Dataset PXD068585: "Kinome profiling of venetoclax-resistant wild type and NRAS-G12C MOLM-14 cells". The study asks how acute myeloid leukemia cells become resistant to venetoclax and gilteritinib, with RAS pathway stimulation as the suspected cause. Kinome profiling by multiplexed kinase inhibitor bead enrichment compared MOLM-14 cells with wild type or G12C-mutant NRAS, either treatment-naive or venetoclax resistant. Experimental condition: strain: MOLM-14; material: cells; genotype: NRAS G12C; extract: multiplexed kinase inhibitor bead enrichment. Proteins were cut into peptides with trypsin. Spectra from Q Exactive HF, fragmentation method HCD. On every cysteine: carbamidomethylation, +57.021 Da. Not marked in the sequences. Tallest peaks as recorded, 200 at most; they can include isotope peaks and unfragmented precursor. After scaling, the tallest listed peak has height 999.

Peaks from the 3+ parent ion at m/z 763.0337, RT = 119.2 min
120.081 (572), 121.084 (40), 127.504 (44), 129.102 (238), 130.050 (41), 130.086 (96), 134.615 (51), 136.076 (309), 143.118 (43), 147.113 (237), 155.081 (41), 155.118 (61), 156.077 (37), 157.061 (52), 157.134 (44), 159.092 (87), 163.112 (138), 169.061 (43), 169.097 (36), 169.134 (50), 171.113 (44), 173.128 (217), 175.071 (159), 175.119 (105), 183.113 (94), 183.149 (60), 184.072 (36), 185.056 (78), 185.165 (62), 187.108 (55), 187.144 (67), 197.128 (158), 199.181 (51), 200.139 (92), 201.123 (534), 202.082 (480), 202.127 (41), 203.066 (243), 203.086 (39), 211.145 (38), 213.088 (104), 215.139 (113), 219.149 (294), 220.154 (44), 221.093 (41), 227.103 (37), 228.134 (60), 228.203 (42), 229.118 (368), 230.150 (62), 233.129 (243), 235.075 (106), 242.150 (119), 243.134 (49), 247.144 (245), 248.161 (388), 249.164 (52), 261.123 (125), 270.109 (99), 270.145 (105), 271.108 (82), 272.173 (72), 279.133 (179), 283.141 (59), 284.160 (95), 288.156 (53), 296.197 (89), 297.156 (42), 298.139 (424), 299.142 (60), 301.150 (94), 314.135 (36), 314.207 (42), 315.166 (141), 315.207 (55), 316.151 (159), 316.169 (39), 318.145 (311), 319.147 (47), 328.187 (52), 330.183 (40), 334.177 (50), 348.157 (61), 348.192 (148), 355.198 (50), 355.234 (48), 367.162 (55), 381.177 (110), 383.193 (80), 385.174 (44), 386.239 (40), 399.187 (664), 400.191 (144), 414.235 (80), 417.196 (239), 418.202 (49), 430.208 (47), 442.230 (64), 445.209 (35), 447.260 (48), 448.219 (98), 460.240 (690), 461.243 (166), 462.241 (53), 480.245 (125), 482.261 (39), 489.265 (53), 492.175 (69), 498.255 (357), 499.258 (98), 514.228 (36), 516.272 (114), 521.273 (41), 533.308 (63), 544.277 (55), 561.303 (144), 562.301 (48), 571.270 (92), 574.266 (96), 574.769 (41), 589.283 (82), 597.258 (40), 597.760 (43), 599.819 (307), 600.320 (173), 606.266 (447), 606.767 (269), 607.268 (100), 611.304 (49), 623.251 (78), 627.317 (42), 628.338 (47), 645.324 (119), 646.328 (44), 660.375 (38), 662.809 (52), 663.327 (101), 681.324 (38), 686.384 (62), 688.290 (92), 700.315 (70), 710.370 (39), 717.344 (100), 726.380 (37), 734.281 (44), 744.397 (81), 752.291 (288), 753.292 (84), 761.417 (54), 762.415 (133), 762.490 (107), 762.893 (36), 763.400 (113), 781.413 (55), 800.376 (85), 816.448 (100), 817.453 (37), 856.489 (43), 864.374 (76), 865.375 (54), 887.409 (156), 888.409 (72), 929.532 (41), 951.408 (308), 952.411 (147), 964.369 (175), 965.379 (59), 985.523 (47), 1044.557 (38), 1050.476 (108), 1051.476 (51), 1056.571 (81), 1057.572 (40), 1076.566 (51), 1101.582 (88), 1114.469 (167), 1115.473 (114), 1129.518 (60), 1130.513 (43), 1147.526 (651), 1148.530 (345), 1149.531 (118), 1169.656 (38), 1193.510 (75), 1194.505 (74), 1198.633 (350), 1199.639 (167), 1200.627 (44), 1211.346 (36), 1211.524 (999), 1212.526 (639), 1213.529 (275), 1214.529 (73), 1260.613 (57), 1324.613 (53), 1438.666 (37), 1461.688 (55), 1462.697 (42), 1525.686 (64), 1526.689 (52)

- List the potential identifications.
  DSITVFVSNLPYSM(ox)QEPDTK [0.99]

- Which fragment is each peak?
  [(1211.524, "y10"), (460.240, "y4"), (399.187, "b4-H2O"), (1147.526, "y10-CH4SO"), (1212.526, "y10 13C"), (120.081, "imm. F"), (201.123, "int(SI)"), (202.082, "int(SN)"), (606.266, "y10 2+"), (298.139, "b3-H2O"), (248.161, "y2"), (498.255, "b5-H2O"), (1148.530, "y10-CH4SO 13C"), (136.076, "imm. Y"), (951.408, "y8"), (219.149, "int(VF-CO)"), (752.291, "int(PYSM(ox)QE)"), (1213.529, "y10 13C2"), (606.767, "y10 2+ 13C"), (247.144, "int(VF)"), (203.066, "b2"), (233.129, "int(PY-CO)"), (417.196, "b4"), (129.102, "y1-H2O"), (147.113, "y1"), (173.128, "int(SI-CO)"), (1114.469, "y9"), (461.243, "int(LPYS)"), (316.151, "b3"), (175.071, "a2"), (197.128, "int(IT-H2O)"), (887.409, "y8-CH4SO"), (348.192, "int(TVF)"), (952.411, "y8 13C"), (400.191, "b4-H2O 13C"), (315.166, "int(SNL)"), (261.123, "int(PY)"), (645.324, "b6-H2O"), (1149.531, "y10-CH4SO 13C2"), (1115.473, "y9 13C"), (516.272, "b5"), (215.139, "int(IT)"), (1050.476, "y9-CH4SO"), (235.075, "int(SM(ox))"), (213.088, "int(PD)"), (663.327, "b6"), (607.268, "y10 2+ 13C2"), (717.344, "y6"), (448.219, "int(FVSN)"), (499.258, "b5-H2O 13C"), (574.266, "y10-CH4SO 2+"), (130.086, "y1-NH3"), (301.150, "int(VSN)"), (183.113, "int(SI-H2O)"), (571.270, "y5-H2O"), (200.139, "int(NL-CO)"), (296.197, "int(ITV-H2O)"), (800.376, "y7-CH4SO"), (753.292, "int(PYSM(ox)QE) 13C"), (589.283, "y5"), (744.397, "b7-H2O"), (414.235, "int(VSNL)"), (623.251, "int(PYSM(ox)Q)"), (185.056, "b2-H2O"), (864.374, "y7"), (1193.510, "y10-H2O"), (1194.505, "y10-H2O 13C"), (1214.529, "y10 13C3"), (888.409, "y8-CH4SO 13C"), (700.315, "y6-NH3"), (492.175, "int(SM(ox)QE)"), (187.144, "int(IT-CO)"), (1525.686, "y13"), (442.230, "y4-H2O"), (230.150, "y2-H2O"), (348.157, "int(PYS)"), (183.149, "int(LP-CO)"), (228.134, "int(NL)"), (299.142, "b3-H2O 13C"), (283.141, "int(VSN-H2O)"), (1260.613, "y11-CH4SO"), (187.108, "int(VS)"), (1461.688, "y13-CH4SO"), (865.375, "y7 13C"), (1324.613, "y11"), (288.156, "a3"), (662.809, "y11 2+"), (249.164, "y2 13C"), (1526.689, "y13 13C"), (1051.476, "y9-CH4SO 13C"), (1076.566, "b10"), (334.177, "int(FVS)"), (418.202, "b4 13C"), (447.260, "int(TVFV)"), (646.328, "b6-H2O 13C"), (220.154, "int(VF-CO) 13C"), (597.760, "y10-H2O 2+ 13C"), (314.207, "int(ITV)"), (1462.697, "y13-CH4SO 13C"), (297.156, "int(SNL-H2O)"), (202.127, "int(SI) 13C"), (574.769, "y10-CH4SO 2+ 13C"), (121.084, "imm. F 13C"), (330.183, "int(TVF-H2O)"), (597.258, "y10-H2O 2+"), (316.169, "int(SNL) 13C"), (203.086, "int(SN) 13C"), (211.145, "int(LP)"), (227.103, "int(EP)"), (1438.666, "y12"), (184.072, "int(SN-H2O)"), (169.097, "int(VS-H2O)"), (314.135, "int(PDT)")]
Probable co-eluting peptide: DIVPGDIVEVAVGDK (2+), giving b2 229.118, b3 328.187, b5 482.261, y5 489.265, b7 710.370, y8 816.448, y9 929.532, y10 1044.557, y11 1101.582, y12 1198.633